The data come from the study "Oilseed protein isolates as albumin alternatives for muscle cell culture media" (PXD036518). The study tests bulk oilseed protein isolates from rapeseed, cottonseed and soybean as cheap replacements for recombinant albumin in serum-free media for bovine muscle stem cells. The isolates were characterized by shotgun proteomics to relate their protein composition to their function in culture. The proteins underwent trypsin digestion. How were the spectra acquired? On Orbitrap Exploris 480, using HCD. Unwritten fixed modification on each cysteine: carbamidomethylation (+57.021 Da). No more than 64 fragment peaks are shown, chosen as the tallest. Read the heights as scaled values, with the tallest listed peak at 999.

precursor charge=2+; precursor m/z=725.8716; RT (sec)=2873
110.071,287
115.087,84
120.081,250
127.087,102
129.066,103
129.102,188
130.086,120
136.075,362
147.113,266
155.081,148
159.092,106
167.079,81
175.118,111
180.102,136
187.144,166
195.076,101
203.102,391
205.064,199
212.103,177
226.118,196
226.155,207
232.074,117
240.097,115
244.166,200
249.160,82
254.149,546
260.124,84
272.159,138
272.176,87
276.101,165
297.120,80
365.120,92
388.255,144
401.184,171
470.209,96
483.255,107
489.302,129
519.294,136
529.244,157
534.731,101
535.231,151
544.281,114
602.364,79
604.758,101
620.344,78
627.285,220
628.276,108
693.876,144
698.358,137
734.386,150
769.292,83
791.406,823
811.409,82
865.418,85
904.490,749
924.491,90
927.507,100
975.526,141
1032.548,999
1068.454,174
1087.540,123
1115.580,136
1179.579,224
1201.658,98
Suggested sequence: GTIM[Oxidation]GALGNMTGAIK
Match probability: 0.99
PTMs: oxidation on M4
Elemental formula: C60H107N17O20S2
Intensity explained: 52%
Bonds covered: 10 of 14
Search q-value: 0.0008
Stretches of unproven order: G1-I3, G12-I14
Peak labels: 147.113 y1 +K, 388.255 y4 +GAI, 489.302 y5 +T, 620.344 y6 +M, 734.386 y7 +N, 791.406 y8 +G, 904.490 y9 +L, 975.526 y10 +A, 1032.548 y11 +G, 1179.579 y12 +M[Oxidation], 272.159 b3 +GTI, 129.102 y1-H2O, 130.086 y1-NH3, 1115.580 y12-CH4SO, 254.149 b3-H2O, 401.184 b4-H2O, 483.255 b6-CH4SO, 529.244 b6-H2O, 244.166 a3, 693.876 prec-CH4SO++, 129.066 GA internal, 205.064 M[Oxidation]G internal, 276.101 M[Oxidation]GA internal